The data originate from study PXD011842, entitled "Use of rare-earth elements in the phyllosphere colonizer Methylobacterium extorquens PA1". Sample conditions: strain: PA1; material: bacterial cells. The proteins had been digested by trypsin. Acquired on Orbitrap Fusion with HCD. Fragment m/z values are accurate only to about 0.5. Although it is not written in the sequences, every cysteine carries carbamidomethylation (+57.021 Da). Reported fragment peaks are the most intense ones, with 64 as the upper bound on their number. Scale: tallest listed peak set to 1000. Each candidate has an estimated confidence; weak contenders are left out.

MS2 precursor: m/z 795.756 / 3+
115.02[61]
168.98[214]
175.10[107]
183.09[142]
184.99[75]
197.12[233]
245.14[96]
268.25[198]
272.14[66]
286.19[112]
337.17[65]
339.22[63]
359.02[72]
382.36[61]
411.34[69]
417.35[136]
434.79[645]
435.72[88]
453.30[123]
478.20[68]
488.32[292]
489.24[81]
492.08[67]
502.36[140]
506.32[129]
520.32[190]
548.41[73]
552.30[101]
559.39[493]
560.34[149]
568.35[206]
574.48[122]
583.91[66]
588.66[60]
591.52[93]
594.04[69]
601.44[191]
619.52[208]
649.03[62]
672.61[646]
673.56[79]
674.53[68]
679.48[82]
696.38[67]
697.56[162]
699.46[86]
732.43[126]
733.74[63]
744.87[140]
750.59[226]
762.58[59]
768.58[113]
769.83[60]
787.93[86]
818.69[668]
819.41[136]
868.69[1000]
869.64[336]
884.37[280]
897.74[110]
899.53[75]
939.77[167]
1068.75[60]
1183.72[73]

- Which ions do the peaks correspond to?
  175.10 y1 +R | 417.35 y3 +LE | 488.32 y4 +A | 245.14 y4++ | 559.39 y5 +A | 672.61 y6 +I | 868.69 y8 +PV | 434.79 y8++ | 939.77 y9 +A | 1068.75 y10 +E | 1183.72 y11 +D | 818.69 y16++ | 884.37 y17++ +M | 286.19 b3 +LAT | 520.32 b5 +AY | 619.52 b6 +V | 750.59 b7 +M | 268.25 b3-H2O | 339.22 b4-H2O | 502.36 b5-H2O | 601.44 b6-H2O | 732.43 b7-H2O | 591.52 a6 | 489.24 y4 M+1 | 560.34 y5 M+1 | 673.56 y6 M+1 | 869.64 y8 M+1

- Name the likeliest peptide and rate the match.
  LATAYVMPLGGQDEAPVIAALER - 0.99